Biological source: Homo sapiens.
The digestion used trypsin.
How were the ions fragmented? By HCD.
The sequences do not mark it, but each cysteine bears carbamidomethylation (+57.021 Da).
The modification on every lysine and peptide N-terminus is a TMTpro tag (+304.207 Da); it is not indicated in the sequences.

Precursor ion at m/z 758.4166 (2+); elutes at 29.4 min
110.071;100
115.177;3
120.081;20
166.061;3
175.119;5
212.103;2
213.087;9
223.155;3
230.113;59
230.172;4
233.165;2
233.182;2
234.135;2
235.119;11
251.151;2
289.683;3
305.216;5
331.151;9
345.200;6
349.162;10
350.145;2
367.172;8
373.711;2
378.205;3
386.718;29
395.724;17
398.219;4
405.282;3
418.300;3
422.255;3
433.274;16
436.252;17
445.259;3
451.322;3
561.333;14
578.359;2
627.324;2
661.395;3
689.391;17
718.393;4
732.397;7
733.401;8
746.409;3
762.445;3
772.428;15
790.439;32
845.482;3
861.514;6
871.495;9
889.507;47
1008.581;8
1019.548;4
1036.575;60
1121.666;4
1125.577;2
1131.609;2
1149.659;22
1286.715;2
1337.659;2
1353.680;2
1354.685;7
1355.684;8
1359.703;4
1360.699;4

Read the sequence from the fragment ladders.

Precursor record: m/z 758.4166 | charge 2+ | neutral mass 1514.819 Da.

y ladder, starting at 19.018 for water plus a proton, read from the C-terminus:
y2 230.113: +211.095 = tentatively N + P, order unknown
y3 367.172: +137.059 = H
y5 627.324: +260.152 = tentatively F + L/I, order unknown
Between the last y ion and the whole peptide (MH+): 888.50 = a stretch of undetermined residues

Stepping through the b ions from the N-terminus, beginning from a proton (1.007):
b1 433.274: +432.267 = Q with the terminal +304.21
b2 561.333: +128.059 = Q
b3 689.391: +128.058 = Q
b4 790.439: +101.048 = T
b5 889.507: +99.068 = V
b6 1036.575: +147.068 = F
b7 1149.659: +113.084 = L/I
b8 1286.715: +137.056 = H
Last b ion to whole peptide (MH+, less water): 211.10 = tentatively N + P, order unknown

Reading, N- to C-terminus: QQQTVFLH(211.095 Da) (unresolved stretches are given as masses). Mass does not tell L from I, so L stands for either.

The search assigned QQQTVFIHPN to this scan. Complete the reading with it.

Gap 211.095 -> PN (211.096)
The whole peptide comes to 1514.817 Da, against 1514.819 measured.

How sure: 0.99
Ions assigned: {"110.07": "imm H", "120.08": "imm F", "212.10": "y2-H2O", "213.09": "y2-NH3", "223.16": "int IH-CO", "230.11": "y2", "235.12": "int HP", "251.15": "int IH", "305.22": "whole tag", "349.16": "y3-H2O", "350.15": "y3-NH3", "367.17": "y3", "398.22": "int FIH", "405.28": "a1", "433.27": "b1", "561.33": "b2", "627.32": "y5", "661.40": "a3", "689.39": "b3", "762.45": "a4", "772.43": "b4-H2O", "790.44": "b4", "861.51": "a5", "871.50": "b5-H2O", "889.51": "b5", "1008.58": "a6", "1019.55": "b6-NH3", "1036.58": "b6", "1121.67": "a7", "1149.66": "b7", "1286.72": "b8"}